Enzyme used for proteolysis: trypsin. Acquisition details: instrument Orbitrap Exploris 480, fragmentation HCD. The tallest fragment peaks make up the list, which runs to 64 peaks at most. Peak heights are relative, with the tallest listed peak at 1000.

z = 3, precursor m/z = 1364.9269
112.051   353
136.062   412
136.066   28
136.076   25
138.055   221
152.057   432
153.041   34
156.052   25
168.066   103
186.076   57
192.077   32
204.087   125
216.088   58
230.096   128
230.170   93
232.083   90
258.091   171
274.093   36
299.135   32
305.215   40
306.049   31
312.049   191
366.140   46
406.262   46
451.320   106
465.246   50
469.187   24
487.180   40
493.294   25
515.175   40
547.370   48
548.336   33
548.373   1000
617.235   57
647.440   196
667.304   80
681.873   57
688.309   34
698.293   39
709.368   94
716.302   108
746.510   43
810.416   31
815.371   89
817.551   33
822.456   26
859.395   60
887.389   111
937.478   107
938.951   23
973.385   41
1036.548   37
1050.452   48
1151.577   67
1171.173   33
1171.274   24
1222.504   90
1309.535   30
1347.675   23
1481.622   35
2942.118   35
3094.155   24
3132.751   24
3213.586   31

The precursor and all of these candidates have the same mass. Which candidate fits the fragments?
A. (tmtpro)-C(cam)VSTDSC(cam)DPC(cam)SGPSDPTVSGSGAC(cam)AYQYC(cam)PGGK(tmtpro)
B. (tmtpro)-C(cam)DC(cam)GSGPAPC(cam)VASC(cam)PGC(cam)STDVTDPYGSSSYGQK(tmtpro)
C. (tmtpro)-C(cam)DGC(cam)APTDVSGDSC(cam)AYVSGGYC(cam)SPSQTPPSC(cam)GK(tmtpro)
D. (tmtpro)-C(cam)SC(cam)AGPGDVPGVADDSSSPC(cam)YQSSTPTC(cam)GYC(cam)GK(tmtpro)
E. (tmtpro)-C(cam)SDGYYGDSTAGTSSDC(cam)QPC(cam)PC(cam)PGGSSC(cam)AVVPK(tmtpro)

Answer: E
Matched b and y ions per candidate: 4 for A, 2 for B, 2 for C, 2 for D and 16 for E.

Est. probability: 0.99
Identified fragments: 548.37: y2+, 647.44: y3+, 887.39: b5+, 451.32: y1+, 1222.50: b8+, 667.30: b3+, 859.40: a5+, 681.87: y11++, 465.25: b1+, 1050.45: b6+, 746.51: y4+, 305.22: whole tag, 515.18: internal PC(cam)PC(cam), 1481.62: b11+, 2942.12: b25+, 817.55: y5+, 299.14: internal PGGS, 810.42: y13++, 1309.54: b9+, 136.08: immonium Y, 469.19: internal PC(cam)PGG, 938.95: y15++